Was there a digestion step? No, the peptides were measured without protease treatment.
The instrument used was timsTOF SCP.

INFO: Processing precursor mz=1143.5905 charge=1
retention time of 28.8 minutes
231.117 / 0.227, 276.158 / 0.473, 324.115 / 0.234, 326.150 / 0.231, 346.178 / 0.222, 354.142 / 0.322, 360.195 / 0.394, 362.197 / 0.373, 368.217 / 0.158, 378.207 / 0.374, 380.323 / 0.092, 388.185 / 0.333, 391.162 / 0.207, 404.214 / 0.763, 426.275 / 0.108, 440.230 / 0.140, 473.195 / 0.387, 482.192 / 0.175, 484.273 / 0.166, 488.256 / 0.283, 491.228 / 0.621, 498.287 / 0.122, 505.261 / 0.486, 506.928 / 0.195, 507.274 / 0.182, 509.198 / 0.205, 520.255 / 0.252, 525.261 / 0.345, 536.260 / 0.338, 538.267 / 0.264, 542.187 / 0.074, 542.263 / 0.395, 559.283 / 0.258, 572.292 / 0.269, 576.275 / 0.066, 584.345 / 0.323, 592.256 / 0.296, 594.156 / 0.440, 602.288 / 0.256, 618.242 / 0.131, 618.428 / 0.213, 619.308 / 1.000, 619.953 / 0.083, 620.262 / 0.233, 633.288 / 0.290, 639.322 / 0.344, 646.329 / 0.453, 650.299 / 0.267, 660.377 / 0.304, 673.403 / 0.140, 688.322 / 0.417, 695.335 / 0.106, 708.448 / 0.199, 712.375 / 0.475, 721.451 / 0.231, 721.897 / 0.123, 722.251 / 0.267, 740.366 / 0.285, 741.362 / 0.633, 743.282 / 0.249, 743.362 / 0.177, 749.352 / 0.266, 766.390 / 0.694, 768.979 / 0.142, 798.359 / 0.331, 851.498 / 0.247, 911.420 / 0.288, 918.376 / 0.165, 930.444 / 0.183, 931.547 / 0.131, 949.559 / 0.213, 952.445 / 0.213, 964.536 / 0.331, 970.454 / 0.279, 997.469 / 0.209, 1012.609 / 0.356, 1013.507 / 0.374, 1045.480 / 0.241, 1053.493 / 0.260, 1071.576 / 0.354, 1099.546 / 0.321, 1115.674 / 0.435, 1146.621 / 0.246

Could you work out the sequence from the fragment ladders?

The precursor ion at m/z 1143.5905 carries charge 1+, so its neutral mass is 1142.583 Da.

From a start of water plus a proton (19.018), the y ions read from the C-terminal end:
y2 276.158: +257.140 = a gap that could be E + K, or R + T
y3 404.214: +128.056 = Q
y4 505.261: +101.047 = T
y5 619.308: +114.047 = N
y6 766.390: +147.082 = F
Final y -> MH+: 377.20 = a gap that this step does not resolve

Reading from the N-terminal end, the b series starts at a proton (1.007):
b? 378.207: +377.200 = a gap that this step does not resolve
b? 525.261: +147.054 = F
b? 639.322: +114.061 = N
b? 740.366: +101.044 = T
b? 997.469: +257.103 = a gap that could be A + W, or E + Q
Subtracting water and the last b ion from MH+: 128.11 = K

The complement of y 276.158 lies 129.03 from b 997.469: E

Partial sequence: [377.200]FNTQEK.

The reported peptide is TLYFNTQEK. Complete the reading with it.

377.200 = TLY (calculated 377.195)
Calculated mass 1142.561 Da; observed 1142.583 Da.

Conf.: almost certain, 99%
Fragment annotation:
| m/z | ion |
|---|---|
| 619.308 | y5 |
| 404.214 | y3 |
| 766.390 | y6 |
| 491.228 | FNTQ internal |
| 505.261 | y4 |
| 712.375 | a6 |
| 276.158 | y2 |
| 473.195 | NTQE internal |
| 378.207 | b3 |
| 525.261 | b4 |
| 639.322 | b5 |
| 911.420 | y7-18 |
| 740.366 | b6 |
| 488.256 | y4-17 |
| 749.352 | y6-17 |
| 538.267 | LYFN internal |
| 602.288 | y5-17 |
| 997.469 | b8 |
| 507.274 | b4-18 |